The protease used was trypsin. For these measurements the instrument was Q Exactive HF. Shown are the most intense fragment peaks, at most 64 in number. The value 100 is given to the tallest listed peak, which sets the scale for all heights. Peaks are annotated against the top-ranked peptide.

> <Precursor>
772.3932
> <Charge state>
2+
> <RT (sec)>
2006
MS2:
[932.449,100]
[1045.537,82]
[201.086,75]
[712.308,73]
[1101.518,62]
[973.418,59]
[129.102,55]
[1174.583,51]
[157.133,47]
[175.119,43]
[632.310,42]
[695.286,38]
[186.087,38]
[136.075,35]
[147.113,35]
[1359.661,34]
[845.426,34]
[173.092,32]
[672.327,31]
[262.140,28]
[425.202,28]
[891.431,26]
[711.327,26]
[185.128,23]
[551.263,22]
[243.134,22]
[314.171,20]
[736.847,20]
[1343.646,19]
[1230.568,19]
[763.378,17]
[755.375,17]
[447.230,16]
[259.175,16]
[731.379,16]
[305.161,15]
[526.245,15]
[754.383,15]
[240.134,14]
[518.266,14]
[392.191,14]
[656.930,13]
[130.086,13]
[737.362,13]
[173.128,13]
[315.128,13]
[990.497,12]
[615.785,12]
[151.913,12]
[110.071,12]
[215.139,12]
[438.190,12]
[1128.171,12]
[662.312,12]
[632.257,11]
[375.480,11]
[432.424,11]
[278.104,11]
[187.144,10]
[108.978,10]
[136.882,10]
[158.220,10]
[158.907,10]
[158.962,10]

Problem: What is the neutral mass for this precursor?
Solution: Mass (neutral) 1542.772 Da, computed as (m/z − 1.00728) × 2.

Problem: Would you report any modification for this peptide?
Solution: None to report.

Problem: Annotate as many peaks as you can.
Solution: 175.119 y1 +R, 447.230 y4 +SAN, 518.266 y5 +A, 632.310 y6 +N, 731.379 y7 +V, 845.426 y8 +N, 932.449 y9 +S, 1045.537 y10 +L, 1174.583 y11 +E, 1359.661 y13 +GQ, 185.128 b2 +AI, 157.133 a2, 315.128 GQE internal

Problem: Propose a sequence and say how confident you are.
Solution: AIGQELSNVNASANR [0.99]

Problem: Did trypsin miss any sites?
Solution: None.

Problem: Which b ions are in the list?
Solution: b2.